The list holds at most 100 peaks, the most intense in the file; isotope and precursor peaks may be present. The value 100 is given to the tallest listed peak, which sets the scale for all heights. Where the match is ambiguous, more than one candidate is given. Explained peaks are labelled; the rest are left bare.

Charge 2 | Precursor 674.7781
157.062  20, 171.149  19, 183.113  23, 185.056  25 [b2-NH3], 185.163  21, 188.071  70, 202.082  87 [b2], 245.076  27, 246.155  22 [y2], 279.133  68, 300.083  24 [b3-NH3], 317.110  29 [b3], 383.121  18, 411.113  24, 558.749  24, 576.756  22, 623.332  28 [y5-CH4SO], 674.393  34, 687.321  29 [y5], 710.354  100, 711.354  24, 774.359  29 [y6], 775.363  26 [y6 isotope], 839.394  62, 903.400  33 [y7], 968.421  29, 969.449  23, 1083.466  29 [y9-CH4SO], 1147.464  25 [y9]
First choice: SNDEESFFM[+15.9949]AR
Confidence: 0.99
Runners-up: n/a
Molecular formula: C56H81N15O22S; Mass error: +1.1 ppm; Cleavages seen: 6 of 10; Observed mass: 1347.542 Da

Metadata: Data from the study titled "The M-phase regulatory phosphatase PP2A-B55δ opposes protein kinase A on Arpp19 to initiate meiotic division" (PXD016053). Sample from Xenopus laevis. Enzyme used for proteolysis: trypsin. Mass spectrometer: Q Exactive Plus.